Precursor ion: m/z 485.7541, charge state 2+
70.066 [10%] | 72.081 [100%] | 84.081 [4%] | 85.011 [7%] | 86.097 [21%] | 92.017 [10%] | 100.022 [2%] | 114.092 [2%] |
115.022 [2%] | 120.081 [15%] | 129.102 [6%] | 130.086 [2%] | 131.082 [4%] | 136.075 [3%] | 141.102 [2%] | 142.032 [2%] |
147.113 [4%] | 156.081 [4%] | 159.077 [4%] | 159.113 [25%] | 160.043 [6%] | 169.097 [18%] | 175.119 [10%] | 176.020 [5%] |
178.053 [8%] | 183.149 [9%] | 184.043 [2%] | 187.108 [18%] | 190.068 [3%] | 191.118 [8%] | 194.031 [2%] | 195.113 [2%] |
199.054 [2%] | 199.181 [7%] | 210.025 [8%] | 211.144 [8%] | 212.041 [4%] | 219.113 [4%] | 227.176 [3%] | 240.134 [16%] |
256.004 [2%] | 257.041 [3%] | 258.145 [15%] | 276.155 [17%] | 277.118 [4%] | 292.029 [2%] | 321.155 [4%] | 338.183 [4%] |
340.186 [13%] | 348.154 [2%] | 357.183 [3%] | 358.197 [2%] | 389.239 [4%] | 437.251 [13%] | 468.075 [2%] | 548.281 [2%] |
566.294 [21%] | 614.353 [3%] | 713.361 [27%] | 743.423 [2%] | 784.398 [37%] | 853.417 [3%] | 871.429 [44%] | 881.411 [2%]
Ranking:
1) VSAFEVYR 99%
Chemical formula: C45H67N11O13
Mass error: +1.7 ppm
From protein: GH06923p (Reps, Q8MQS4)
Residues: 762-769
Observed mass: 969.494 Da
Annotated peaks:
175.119,y1
338.183,y2
437.251,y3
566.294,y4
713.361,y5
357.183,y5++
784.398,y6
871.429,y7
187.108,b2
258.145,b3
321.155,y2-NH3
548.281,y4-H2O
853.417,y7-H2O
169.097,b2-H2O
240.134,b3-H2O
159.113,a2
131.082,internal SA-CO
159.077,internal SA
191.118,internal AF-CO
219.113,internal AF
277.118,internal FE
348.154,internal AFE
72.081,immonium V
120.081,immonium F
136.075,immonium Y

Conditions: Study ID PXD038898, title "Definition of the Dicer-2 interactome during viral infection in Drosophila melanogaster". Sample species: Drosophila melanogaster. Sample details: material: whole adult flies; extract: anti-GFP immunoprecipitate. The digest was prepared with trypsin. The measurements were made on Q Exactive.